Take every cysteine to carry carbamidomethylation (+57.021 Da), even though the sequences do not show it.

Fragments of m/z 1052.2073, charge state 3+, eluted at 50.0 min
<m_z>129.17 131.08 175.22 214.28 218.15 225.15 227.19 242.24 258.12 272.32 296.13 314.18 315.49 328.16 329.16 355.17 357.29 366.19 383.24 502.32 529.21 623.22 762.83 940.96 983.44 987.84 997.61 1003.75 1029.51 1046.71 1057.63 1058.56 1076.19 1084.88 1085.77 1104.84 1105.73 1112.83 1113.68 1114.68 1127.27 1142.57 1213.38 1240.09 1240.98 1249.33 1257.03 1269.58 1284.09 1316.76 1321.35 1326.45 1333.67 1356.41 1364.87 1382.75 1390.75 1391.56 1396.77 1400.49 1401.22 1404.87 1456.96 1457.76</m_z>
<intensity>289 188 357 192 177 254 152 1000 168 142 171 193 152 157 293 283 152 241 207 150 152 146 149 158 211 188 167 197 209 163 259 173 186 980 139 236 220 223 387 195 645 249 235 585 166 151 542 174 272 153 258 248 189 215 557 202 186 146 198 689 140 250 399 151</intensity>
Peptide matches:
1. IQIASESSGIPERPCVLTGTPESIEQAKR at M+1, 90%
Mods: only the fixed ones | Elemental formula: C133H225N39O47S | Share of listed intensity explained: 41% | Bonds covered: 12 of 28 | From protein: Far upstream element-binding protein 3 (FUBP3, Q96I24) | Position in protein: 111-139 | Species: Homo sapiens | Measured neutral mass: 3153.600 Da (M+1 peak) | Order not shown by the fragments: I1-Q2, S8-I10, P11-L17, T18-T20, P21-E25, A27-K28
Assigned peaks:
y1	175.22
a2	214.28
b2-NH3	225.15
b2	242.24
b3	355.17
y3-NH3	357.29
y4	502.32
y9	1057.63
y9 isotope	1058.56
y19 2+	1084.88
y22 2+	1213.38
y23 2+	1257.03
y12	1316.76
y24 2+	1321.35
y25 2+	1364.87
b26 2+	1390.75
y26 2+	1400.49
y27 2+	1456.96

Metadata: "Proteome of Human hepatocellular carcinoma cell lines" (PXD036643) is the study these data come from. Sample: Homo sapiens. Sample details: run type: fraction series; strain: HCCLM3; material: cultured cells; health: hepatocellular carcinoma; medium: DMEM with 10% fetal bovine serum; extract: whole-cell lysate tryptic peptides, high-pH reversed-phase fractionated; fraction: 4. Digestion of the proteins employed trypsin. The spectra come from Q Exactive HF, and fragmentation was by HCD. MS2 resolution: low (0.5 m/z tolerance).